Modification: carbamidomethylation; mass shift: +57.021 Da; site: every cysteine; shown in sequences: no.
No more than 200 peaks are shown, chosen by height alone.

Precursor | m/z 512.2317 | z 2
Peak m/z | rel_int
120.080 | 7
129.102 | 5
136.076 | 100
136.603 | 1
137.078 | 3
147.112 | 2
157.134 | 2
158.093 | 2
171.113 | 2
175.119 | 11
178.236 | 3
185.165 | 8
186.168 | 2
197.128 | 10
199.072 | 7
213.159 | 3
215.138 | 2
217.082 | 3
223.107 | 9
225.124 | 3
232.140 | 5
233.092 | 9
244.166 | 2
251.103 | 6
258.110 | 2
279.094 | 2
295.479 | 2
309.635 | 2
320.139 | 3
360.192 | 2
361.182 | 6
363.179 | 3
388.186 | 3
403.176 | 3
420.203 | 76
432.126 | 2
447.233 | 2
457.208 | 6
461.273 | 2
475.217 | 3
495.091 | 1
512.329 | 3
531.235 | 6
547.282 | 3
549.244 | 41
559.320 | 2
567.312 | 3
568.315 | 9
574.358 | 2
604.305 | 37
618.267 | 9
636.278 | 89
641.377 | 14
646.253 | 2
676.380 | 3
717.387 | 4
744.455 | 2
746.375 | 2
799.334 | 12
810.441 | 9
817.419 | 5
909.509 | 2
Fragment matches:
ion	m/z
imm Y	136.08
imm Y M+1	137.08
y1-NH3+	158.09
y1+	175.12
a2+	197.13
internal SE-H2O	199.07
internal SE	217.08
internal YS-CO	223.11
b2+	225.12
internal YS-H2O	233.09
internal YS	251.10
y6-H2O++	309.64
a3+	360.19
y3+	363.18
b3+	388.19
y4-NH3+	403.18
y4+	420.20
b4-H2O+	457.21
b4+	475.22
y5-H2O+	531.24
y5+	549.24
y6-H2O+	618.27
y6+	636.28
y7+	799.33
Candidate sequences:
1) [Gln->pyro-Glu]-QLYSEGGMR, probability 99%
Mods: cyclisation to pyroglutamate on the N-terminus | Chemical formula: C43H66N12O15S | Monoisotopic mass: 1022.4491 Da | Precursor error: -0.3 ppm | Matched intensity: 72% | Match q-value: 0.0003 | Precursor neutral mass: 1022.449 Da | Stretches of unproven order: Q1-L2, G7-M8

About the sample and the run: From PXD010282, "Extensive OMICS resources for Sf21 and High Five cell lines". The study covers Spodoptera frugiperda and Trichoplusia ni. Experimental condition: strain: High Five; material: cells; extract: tryptic peptides, high pH reversed-phase prefractionated; method: MaxQuant Andromeda peak list, HCD FTMS. Proteolysis was carried out with trypsin. The peak lists were processed by MaxQuant, which moves fragments of known charge to their 1+ m/z.